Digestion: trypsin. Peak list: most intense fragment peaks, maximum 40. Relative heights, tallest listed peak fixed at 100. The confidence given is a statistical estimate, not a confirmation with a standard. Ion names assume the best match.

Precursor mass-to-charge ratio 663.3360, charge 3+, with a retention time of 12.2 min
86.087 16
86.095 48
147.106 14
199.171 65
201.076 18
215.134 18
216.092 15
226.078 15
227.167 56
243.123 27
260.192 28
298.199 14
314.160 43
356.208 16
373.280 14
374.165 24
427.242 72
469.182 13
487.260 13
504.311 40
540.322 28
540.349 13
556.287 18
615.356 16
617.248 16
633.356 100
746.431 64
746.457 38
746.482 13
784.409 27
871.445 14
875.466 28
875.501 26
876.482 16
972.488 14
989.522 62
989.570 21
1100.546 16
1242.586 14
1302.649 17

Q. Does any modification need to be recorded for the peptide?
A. No modifications to list.

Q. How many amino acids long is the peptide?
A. The peptide is 17 residues long.

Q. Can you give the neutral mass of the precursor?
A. The calculation (m/z − 1.00728) × 3 returns 1986.986 Da.

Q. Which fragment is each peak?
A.
y2 +LK: 260.192
y3 +L: 373.280
y5 +EM: 633.356
y6 +I: 746.457
y7 +E: 875.501
y8 +N: 989.522
b5: 540.349
b7 +ED: 784.409
b8 +S: 871.445
b11 +QNE: 1242.586
y5-H2O: 615.356
y8-NH3: 972.488
y9-NH3: 1100.546
y11-NH3: 1302.649
internal IEML: 487.260
imm. L/I: 86.095

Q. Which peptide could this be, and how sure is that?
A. ILAEIEDSQNEIEMLLK (confidence 0.99)

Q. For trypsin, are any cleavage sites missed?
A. No site was missed.

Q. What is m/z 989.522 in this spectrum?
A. The signal at m/z 989.522 corresponds to y8, namely the last 8 residues (NEIEMLLK), charge 1+.